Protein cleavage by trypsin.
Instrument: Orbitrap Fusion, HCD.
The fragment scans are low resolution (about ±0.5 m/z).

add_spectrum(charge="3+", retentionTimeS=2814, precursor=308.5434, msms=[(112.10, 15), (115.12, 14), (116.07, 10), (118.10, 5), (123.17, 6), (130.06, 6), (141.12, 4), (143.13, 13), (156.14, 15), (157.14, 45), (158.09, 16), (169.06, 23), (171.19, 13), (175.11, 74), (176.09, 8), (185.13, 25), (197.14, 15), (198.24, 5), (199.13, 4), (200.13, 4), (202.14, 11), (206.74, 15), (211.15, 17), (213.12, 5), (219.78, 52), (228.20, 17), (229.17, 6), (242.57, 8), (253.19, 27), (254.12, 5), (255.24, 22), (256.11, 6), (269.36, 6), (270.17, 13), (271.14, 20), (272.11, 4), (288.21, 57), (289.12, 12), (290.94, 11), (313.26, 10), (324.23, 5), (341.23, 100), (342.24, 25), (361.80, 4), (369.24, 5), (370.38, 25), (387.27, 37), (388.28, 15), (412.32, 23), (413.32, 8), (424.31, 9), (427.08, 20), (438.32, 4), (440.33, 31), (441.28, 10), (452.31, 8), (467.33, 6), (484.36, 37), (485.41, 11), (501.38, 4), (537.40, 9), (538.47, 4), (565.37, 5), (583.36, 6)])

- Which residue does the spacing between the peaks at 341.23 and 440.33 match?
  The peaks are 99.10 apart, matching valine (V) with residue mass 99.07.

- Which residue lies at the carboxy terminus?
  Residue: arginine (R).

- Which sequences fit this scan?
  AIRVPVIR
How sure: 0.99

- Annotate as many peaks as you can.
  341.23 (b3) | 175.11 (y1) | 288.21 (y2) | 157.14 (a2 or y1-H2O) | 484.36 (y4) | 387.27 (y3) | 440.33 (b4) | 370.38 (y6^2+) | 185.13 (b2) | 271.14 (y2-NH3) | 427.08 (y7^2+) | 270.17 (y2-H2O) | 171.19 (b3^2+) | 485.41 (y4 isotope) | 441.28 (b4 isotope) | 313.26 (a3) | 537.40 (b5) | 269.36 (b5^2+) | 583.36 (y5) | 467.33 (y4-NH3) | 324.23 (b3-NH3) | 369.24 (y3-H2O) | 538.47 (b5 isotope)

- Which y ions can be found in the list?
  y1, y2, y3, y4, y5, y6 and y7.

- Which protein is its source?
  non-reducing end alpha-L-arabinofuranosidase (HKX05_11450, A0A7Y7QUQ6, Sphingomonas sanguinis), residues 89 to 96 (other genes whose proteins hold it: 4).